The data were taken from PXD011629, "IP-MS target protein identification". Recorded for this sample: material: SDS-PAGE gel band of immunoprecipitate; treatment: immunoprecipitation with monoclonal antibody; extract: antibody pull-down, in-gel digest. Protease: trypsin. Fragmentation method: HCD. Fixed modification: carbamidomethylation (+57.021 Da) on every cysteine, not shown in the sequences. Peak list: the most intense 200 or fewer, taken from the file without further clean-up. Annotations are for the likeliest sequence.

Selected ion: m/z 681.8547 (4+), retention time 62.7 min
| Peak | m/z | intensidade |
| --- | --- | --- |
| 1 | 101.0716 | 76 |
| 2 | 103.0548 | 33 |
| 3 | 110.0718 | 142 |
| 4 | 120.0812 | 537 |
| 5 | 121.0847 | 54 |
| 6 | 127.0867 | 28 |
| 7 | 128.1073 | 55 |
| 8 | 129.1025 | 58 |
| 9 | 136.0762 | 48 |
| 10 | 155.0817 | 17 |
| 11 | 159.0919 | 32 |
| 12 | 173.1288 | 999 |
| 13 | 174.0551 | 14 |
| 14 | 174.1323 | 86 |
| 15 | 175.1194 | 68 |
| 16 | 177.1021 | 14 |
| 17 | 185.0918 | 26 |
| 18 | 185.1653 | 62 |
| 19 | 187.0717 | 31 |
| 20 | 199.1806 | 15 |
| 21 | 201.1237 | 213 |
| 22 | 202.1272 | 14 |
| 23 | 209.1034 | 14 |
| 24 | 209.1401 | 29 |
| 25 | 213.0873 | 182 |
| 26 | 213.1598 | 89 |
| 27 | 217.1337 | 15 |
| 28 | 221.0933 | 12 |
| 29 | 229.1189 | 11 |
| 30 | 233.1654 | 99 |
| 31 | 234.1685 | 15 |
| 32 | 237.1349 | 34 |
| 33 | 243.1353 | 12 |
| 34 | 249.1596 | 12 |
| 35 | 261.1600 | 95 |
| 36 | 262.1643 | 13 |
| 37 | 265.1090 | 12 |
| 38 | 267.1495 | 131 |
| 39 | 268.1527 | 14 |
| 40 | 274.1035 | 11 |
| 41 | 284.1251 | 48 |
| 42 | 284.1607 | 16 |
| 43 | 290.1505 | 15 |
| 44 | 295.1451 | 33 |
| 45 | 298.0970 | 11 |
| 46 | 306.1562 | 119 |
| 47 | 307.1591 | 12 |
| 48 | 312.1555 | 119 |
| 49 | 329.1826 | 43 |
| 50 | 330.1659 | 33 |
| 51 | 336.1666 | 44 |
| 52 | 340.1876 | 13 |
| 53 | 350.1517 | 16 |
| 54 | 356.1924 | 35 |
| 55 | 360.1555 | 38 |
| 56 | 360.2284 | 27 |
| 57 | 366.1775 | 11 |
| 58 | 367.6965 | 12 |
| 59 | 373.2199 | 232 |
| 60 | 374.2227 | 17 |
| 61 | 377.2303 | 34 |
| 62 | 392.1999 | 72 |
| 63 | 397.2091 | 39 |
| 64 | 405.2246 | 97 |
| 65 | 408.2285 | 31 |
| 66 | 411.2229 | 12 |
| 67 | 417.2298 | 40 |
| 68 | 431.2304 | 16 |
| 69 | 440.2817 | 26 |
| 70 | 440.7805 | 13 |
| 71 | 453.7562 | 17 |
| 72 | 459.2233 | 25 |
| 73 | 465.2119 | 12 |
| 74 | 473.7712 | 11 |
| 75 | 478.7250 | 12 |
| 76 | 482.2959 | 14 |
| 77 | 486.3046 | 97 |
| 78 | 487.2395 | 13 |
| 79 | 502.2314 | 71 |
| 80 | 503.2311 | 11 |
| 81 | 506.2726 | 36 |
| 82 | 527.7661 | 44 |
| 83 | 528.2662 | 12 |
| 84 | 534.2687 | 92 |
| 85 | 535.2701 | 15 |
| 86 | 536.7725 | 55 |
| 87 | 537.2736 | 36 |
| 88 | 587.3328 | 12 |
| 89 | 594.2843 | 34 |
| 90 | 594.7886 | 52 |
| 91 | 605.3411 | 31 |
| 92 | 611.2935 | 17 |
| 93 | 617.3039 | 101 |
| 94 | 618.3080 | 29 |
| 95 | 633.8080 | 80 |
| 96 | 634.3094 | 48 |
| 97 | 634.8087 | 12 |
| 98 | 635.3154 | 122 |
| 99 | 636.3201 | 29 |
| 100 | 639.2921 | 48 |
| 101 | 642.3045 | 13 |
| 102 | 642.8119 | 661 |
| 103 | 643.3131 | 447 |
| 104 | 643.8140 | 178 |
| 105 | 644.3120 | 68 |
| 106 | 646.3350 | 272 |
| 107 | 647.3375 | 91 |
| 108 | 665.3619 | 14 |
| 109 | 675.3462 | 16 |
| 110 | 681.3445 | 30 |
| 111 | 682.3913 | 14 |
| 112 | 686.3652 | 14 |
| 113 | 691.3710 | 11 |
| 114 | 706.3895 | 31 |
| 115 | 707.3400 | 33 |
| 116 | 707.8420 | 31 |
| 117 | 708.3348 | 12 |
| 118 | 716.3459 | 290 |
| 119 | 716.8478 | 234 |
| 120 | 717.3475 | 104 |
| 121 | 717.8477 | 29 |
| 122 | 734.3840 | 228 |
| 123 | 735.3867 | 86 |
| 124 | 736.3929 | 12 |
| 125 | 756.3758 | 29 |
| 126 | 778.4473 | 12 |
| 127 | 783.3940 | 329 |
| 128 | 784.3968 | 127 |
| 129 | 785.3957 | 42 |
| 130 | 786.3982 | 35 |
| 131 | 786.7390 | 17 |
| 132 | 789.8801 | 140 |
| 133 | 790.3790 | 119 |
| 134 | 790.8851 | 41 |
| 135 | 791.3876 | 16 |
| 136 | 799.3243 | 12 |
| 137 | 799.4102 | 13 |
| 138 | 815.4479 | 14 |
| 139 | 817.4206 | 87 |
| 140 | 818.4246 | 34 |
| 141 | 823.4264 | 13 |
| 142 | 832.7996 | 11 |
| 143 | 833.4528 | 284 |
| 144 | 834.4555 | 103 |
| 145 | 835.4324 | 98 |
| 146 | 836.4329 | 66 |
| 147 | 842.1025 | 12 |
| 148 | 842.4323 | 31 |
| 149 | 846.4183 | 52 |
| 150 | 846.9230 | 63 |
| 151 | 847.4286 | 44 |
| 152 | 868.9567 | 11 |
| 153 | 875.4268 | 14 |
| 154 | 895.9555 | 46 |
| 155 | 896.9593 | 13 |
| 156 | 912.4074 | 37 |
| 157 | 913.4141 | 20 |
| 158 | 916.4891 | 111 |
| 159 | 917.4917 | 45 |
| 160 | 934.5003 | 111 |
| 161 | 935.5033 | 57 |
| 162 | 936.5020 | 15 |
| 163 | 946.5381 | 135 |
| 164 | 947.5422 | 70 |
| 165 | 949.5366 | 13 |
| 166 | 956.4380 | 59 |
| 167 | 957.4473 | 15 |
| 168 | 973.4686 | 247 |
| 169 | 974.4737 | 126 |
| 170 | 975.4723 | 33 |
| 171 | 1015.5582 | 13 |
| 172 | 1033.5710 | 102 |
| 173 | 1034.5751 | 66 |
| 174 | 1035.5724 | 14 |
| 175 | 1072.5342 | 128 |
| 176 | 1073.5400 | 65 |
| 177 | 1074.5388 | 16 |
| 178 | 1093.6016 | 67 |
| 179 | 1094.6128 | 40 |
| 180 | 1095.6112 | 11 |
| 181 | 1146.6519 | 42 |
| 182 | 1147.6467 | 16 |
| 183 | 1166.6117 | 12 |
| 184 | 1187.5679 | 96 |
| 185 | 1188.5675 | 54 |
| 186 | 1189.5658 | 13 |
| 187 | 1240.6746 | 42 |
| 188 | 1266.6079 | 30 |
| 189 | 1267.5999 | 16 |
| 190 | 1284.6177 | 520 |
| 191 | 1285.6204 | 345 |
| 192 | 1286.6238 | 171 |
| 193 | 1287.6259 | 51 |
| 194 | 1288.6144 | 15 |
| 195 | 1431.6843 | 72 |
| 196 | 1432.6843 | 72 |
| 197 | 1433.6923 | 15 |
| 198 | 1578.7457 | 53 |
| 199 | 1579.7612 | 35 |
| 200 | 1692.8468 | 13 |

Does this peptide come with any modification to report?
Yes, report oxidation to kynurenine on W17.

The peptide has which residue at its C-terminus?
It is arginine (R).

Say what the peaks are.
175.1194 = y1; 373.2199 = y3; 486.3046 = y4; 646.3350 = y5; 783.3940 = y6; 392.1999 = y6(2+); 973.4686 = y7; 487.2395 = y7(2+); 1072.5342 = y8; 536.7725 = y8(2+); 1187.5679 = y9; 594.2843 = y9(2+); 1284.6177 = y10; 642.8119 = y10(2+); 1431.6843 = y11; 716.3459 = y11(2+); 1578.7457 = y12; 789.8801 = y12(2+); 846.4183 = y13(2+); 895.9555 = y14(2+); 842.1025 = y21(3+); 201.1237 = b2; 506.2726 = b5; 605.3411 = b6; 734.3840 = b7; 367.6965 = b7(2+); 835.4324 = b8; 934.5003 = b9; 1033.5710 = b10; 1146.6519 = b11; 356.1924 = y3-NH3; 956.4380 = y7-NH3; 478.7250 = y7-NH3(2+); 527.7661 = y8-H2O(2+); 1266.6079 = y10-H2O; 633.8080 = y10-H2O(2+); 707.3400 = y11-H2O(2+); 587.3328 = b6-H2O; 817.4206 = b8-H2O; 916.4891 = b9-H2O; 1015.5582 = b10-H2O; 173.1288 = a2; 706.3895 = a7; 185.0918 = int(PD-CO); 185.1653 = int(VL-CO); 209.1034 = int(AH); 209.1401 = int(HV-CO); 213.0873 = int(PD); 213.1598 = int(VL); 229.1189 = int(VE); 233.1654 = int(LF-CO); 237.1349 = int(HV); 261.1600 = int(LF); 267.1495 = int(FF-CO); 290.1505 = int(VW[Trp->Kynurenin]); 295.1451 = int(FF); 298.0970 = int(HC); 306.1562 = int(PAH); 312.1555 = int(PDV); 330.1659 = int(VET); 360.1555 = int(FPD); 360.2284 = int(VLF); 366.1775 = int(HVE); 405.2246 = int(VPAH); 408.2285 = int(LFF); 459.2233 = int(FPDV); 502.2314 = int(PDVW[Trp->Kynurenin]); 534.2687 = int(PAHVE); 635.3154 = int(PAHVET); 639.2921 = int(PDVW[Trp->Kynurenin]H); 799.3243 = int(PDVW[Trp->Kynurenin]HC); 110.0718 = H immonium; 120.0812 = F immonium; 159.0919 = W immonium; 121.0847 = F immonium iso1; 174.1323 = a2 iso1; 202.1272 = b2 iso1; 234.1685 = int(LF-CO) iso1; 262.1643 = int(LF) iso1; 268.1527 = int(FF-CO) iso1; 307.1591 = int(PAH) iso1; 374.2227 = y3 iso1; 503.2311 = int(PDVW[Trp->Kynurenin]) iso1; 528.2662 = y8-H2O(2+) iso1; 535.2701 = int(PAHVE) iso1; 537.2736 = y8(2+) iso1; 634.3094 = y10-H2O(2+) iso1; 634.8087 = y10-H2O(2+) iso2; 636.3201 = int(PAHVET) iso1; 643.3131 = y10(2+) iso1; 643.8140 = y10(2+) iso2; 644.3120 = y10(2+) iso3; 647.3375 = y5 iso1; 707.8420 = y11-H2O(2+) iso1; 716.8478 = y11(2+) iso1; 717.3475 = y11(2+) iso2; 717.8477 = y11(2+) iso3; 735.3867 = b7 iso1; 736.3929 = b7 iso2; 784.3968 = y6 iso1; 785.3957 = y6 iso2; 786.3982 = y6 iso3; 790.3790 = y12(2+) iso1; 790.8851 = y12(2+) iso2; 791.3876 = y12(2+) iso3; 818.4246 = b8-H2O iso1; 836.4329 = b8 iso1; 842.4323 = y21(3+) iso1; 846.9230 = y13(2+) iso1; 847.4286 = y13(2+) iso2; 917.4917 = b9-H2O iso1; 935.5033 = b9 iso1; 936.5020 = b9 iso2; 957.4473 = y7-NH3 iso1; 974.4737 = y7 iso1; 975.4723 = y7 iso2; 1034.5751 = b10 iso1; 1035.5724 = b10 iso2; 1073.5400 = y8 iso1; 1074.5388 = y8 iso2; 1147.6467 = b11 iso1; 1188.5675 = y9 iso1; 1189.5658 = y9 iso2; 1285.6204 = y10 iso1; 1286.6238 = y10 iso2; 1287.6259 = y10 iso3; 1432.6843 = y11 iso1; 1433.6923 = y11 iso2; 1579.7612 = y12 iso1

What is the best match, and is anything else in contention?
TVPAHVETVVLFFPDVW[Trp->Kynurenin]HCLPTR, 90%